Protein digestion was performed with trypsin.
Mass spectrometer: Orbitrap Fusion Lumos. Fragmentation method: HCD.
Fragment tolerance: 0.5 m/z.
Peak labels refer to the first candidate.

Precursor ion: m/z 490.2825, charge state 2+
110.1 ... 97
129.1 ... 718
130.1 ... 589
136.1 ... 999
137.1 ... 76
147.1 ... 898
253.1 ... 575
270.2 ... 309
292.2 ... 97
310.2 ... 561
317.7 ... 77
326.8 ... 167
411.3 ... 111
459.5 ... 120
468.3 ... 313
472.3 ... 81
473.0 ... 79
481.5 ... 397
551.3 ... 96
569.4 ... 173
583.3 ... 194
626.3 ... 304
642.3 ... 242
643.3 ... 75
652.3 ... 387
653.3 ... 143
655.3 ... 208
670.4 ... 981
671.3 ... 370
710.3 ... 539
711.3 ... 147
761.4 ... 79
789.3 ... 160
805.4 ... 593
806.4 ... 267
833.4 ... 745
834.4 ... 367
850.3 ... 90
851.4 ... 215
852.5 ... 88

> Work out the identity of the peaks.
y1: 147.1
y2: 310.2
y3: 411.3
y6: 710.3
b2: 270.2
b4: 468.3
b5: 569.4
b6: 670.4
b7: 833.4
y1-H2O: 129.1
y2-H2O: 292.2
b2-NH3: 253.1
b5-H2O: 551.3
b6-H2O: 652.3
precursor-H2O++: 481.5
immonium Y: 136.1
b6 M+1: 671.3
y6 M+1: 711.3
b7 M+1: 834.4

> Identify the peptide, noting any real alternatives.
  LRPTTTYK, near certain, 99%

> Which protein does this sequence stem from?
Titin (TTN, Q8WZ42), residues 8928 to 8935.

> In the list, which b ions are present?
b2, b4, b5, b6 and b7.